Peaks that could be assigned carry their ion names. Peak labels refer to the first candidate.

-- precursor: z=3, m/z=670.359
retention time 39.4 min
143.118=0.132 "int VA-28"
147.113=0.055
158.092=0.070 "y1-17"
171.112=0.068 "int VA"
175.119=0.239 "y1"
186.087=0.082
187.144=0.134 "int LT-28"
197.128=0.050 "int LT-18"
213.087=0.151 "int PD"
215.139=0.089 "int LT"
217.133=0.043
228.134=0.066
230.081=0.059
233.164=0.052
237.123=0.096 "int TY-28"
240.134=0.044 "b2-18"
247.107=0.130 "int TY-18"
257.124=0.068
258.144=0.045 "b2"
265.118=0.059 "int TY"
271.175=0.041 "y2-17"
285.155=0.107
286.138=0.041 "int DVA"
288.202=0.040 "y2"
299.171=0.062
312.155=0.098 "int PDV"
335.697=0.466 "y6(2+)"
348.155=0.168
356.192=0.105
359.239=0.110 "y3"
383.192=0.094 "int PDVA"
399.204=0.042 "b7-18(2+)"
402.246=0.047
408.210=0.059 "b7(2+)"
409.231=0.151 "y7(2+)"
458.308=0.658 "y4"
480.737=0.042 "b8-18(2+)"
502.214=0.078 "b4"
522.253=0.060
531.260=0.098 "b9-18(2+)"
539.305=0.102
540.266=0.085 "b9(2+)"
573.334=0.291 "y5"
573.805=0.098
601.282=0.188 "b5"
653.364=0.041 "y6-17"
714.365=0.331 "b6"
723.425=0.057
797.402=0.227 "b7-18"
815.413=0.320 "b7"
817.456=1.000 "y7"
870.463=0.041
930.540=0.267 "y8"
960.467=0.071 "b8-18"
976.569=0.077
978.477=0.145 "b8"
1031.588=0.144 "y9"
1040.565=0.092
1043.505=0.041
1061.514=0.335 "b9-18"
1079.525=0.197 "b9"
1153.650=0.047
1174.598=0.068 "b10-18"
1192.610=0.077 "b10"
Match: KEEDVLTYTIFPDVALR [99%]
Formula: C92H145N21O29; Bond coverage: 14 of 16; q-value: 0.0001; Protein match: Conserved carboxylase domain protein (COPRO5265_0414, B5Y7N3); Protein positions: 426-442; Observed mass: 2008.055 Da

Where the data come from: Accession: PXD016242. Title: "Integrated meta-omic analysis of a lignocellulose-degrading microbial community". The sample: organism: SEM1b microbial consortium (Ruminiclostridium thermocellum, Coprothermobacter proteolyticus, Methanothermobacter thermautotrophicus and others); material: cells from culture; medium: spruce cellulose medium; time: 18 h. Proteins were subjected to digestion with trypsin. Fragmentation by HCD; spectra measured on Q Exactive.